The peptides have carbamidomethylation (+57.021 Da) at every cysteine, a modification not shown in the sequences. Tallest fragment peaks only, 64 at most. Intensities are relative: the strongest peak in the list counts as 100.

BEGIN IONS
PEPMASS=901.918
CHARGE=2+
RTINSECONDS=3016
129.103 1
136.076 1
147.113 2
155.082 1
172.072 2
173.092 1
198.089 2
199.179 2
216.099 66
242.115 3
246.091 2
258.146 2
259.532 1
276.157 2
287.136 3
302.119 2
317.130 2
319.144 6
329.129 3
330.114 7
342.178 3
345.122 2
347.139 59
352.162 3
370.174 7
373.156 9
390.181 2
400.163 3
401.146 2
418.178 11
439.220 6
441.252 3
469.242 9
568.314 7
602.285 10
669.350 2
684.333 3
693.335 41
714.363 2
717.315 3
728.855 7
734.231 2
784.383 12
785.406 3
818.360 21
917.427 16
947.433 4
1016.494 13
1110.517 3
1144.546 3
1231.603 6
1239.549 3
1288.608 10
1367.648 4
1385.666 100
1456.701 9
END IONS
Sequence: TNMAPGSQVVTDYYEK
Confidence in the match: 99%
Modified residues: none
Calculated monoisotopic mass: 1801.8193 Da
Explained intensity: 86%
Cleavages seen: 13 of 15
Matched peaks: y1+ (147.113), y2+ (276.157), y3+ (439.220), y4+ (602.285), y5+ (717.315), y6+ (818.360), y7+ (917.427), y8+ (1016.494), y9+ (1144.546), y11+ (1288.608), y12+ (1385.666), y12++ (693.335), y13+ (1456.701), y13++ (728.855), b2+ (216.099), b3+ (347.139), b4+ (418.178), y1-H2O+ (129.103), y2-H2O+ (258.146), y12-H2O+ (1367.648), y12-H2O++ (684.333), b2-H2O+ (198.089), b3-H2O+ (329.129), b3-NH3+ (330.114), b4-H2O+ (400.163), b4-NH3+ (401.146), a3+ (319.144), a4+ (390.181), internal PG (155.082), internal PGS (242.115), internal NM (246.091), internal NMA (317.130), internal PGSQ (370.174), internal PGSQV (469.242), internal PGSQVV (568.314), Imm-Y (136.076)

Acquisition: The protein sample was treated with trypsin for digestion. Run on Q Exactive, fragmented with HCD.